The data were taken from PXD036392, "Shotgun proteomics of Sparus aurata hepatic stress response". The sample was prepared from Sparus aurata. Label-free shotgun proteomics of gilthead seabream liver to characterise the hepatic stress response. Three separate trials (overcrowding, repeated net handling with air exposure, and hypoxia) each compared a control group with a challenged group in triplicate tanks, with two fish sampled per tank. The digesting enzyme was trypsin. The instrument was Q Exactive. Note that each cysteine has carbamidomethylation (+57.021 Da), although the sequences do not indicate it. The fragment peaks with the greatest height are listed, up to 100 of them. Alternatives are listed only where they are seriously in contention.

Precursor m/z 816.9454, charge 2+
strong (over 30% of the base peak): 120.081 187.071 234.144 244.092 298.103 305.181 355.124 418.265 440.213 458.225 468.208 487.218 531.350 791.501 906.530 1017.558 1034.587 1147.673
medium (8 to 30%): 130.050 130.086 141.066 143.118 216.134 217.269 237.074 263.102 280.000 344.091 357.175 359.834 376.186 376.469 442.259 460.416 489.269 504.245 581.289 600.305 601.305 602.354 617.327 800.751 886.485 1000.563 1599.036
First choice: EGEGILQDFILLASK
ID confidence: 0.99
Other candidates: -
Modifications: none
Calculated mass: 1631.8770 Da
Error: -0.5 ppm
Cleavages seen: 9 of 14
Organism: Sparus aurata
Fragment matches:
234.14 → y2
305.18 → y3
418.27 → y4
531.35 → y5
791.50 → y7
906.53 → y8
1034.59 → y9
1147.67 → y10
187.07 → b2
130.09 → y1-NH3
216.13 → y2-H2O
1017.56 → y9-NH3
298.10 → b3-H2O
355.12 → b4-H2O
468.21 → b5-H2O
581.29 → b6-H2O
244.09 → int QD
263.10 → int DF
357.18 → int LQD
376.19 → int DFI
489.27 → int DFIL
504.25 → int LQDF
120.08 → F immonium